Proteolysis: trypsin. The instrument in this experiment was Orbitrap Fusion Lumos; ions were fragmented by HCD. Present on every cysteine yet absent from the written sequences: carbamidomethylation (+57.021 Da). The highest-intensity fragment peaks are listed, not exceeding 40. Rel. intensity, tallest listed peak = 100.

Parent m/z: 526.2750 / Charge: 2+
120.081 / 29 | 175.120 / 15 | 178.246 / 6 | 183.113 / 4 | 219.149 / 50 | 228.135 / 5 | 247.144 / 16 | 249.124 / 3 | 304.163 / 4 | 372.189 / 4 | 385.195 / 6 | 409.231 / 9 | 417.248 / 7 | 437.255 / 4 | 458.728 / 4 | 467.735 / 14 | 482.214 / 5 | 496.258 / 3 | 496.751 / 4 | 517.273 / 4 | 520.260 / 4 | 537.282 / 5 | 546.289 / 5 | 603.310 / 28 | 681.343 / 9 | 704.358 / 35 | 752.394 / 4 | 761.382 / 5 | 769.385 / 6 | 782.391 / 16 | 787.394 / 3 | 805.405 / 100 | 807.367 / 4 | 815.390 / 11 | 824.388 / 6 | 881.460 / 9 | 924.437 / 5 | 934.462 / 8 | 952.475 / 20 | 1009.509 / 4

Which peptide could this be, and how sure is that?
VFTTGEIER [99%]

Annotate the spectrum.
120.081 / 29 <immonium F> | 175.120 / 15 <y1> | 178.246 / 6 <unassigned> | 183.113 / 4 <unassigned> | 219.149 / 50 <a2> | 228.135 / 5 <unassigned> | 247.144 / 16 <b2> | 249.124 / 3 <internal FT> | 304.163 / 4 <y2> | 372.189 / 4 <unassigned> | 385.195 / 6 <unassigned> | 409.231 / 9 <unassigned> | 417.248 / 7 <y3> | 437.255 / 4 <unassigned> | 458.728 / 4 <unassigned> | 467.735 / 14 <y8-H2O^2> | 482.214 / 5 <unassigned> | 496.258 / 3 <unassigned> | 496.751 / 4 <unassigned> | 517.273 / 4 <precursor-H2O^2> | 520.260 / 4 <unassigned> | 537.282 / 5 <unassigned> | 546.289 / 5 <y4> | 603.310 / 28 <y5> | 681.343 / 9 <unassigned> | 704.358 / 35 <y6> | 752.394 / 4 <unassigned> | 761.382 / 5 <unassigned> | 769.385 / 6 <unassigned> | 782.391 / 16 <unassigned> | 787.394 / 3 <y7-H2O> | 805.405 / 100 <y7> | 807.367 / 4 <unassigned> | 815.390 / 11 <unassigned> | 824.388 / 6 <unassigned> | 881.460 / 9 <unassigned> | 924.437 / 5 <unassigned> | 934.462 / 8 <y8-H2O> | 952.475 / 20 <y8> | 1009.509 / 4 <unassigned>
Likely interfering peptide: QHSIAATDVAVQVTGSQPHR (4+, m/z 526.27): y3 (409.231), b5 (537.282), y6 (681.343), y7 (782.391), b8 (824.388), y8 (881.460)